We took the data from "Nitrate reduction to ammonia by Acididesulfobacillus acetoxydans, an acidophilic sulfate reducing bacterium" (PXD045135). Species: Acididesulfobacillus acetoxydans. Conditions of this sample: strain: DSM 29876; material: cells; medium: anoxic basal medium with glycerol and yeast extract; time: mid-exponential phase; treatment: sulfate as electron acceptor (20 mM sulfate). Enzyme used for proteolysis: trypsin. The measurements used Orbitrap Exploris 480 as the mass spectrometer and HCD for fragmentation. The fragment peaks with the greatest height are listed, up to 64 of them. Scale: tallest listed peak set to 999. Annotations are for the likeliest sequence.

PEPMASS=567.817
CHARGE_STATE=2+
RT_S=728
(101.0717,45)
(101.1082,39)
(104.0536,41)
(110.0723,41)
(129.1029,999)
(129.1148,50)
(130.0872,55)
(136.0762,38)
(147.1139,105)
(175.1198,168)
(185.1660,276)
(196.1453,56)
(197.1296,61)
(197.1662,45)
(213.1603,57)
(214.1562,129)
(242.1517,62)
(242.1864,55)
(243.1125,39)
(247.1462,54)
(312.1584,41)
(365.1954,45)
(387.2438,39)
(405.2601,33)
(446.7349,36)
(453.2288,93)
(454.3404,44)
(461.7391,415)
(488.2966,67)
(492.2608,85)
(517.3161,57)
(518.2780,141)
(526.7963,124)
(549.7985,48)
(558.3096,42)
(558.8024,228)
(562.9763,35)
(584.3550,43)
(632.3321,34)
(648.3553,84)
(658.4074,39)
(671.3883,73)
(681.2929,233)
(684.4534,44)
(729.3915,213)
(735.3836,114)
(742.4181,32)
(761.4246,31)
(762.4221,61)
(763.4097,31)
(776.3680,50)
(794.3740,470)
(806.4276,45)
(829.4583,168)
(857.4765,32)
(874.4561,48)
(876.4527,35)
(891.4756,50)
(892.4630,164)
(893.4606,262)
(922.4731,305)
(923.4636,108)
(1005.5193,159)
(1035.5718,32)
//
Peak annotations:
m/z 101.1082: immonium K
m/z 104.0536: immonium M
m/z 129.1029: y1-18
m/z 130.0872: y1-17
m/z 147.1139: y1
m/z 185.1660: a2
m/z 213.1603: b2
m/z 453.2288: y8-17^2+
m/z 454.3404: b4
m/z 461.7391: y8^2+
m/z 518.2780: y9^2+
m/z 681.2929: y6
m/z 776.3680: y7-18
m/z 794.3740: y7
m/z 857.4765: b8
m/z 922.4731: y8
Potential peptides: {"VLKLDSSNMK": 0.99}
Modifications: none
Theoretical neutral mass: 1133.6114 Da
Bond coverage: 6 of 9
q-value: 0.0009
Species: Acididesulfobacillus acetoxydans
Order not fixed by the main ion series: D5-N8
Apparently also in the isolation window: QLSASGVAVM(ox)R, 2+, precursor 567.80. Ions: y1 175.1198, b2 242.1517, y4 492.2608, y6 648.3553, y7 735.3836, y8 806.4276, y9 893.4606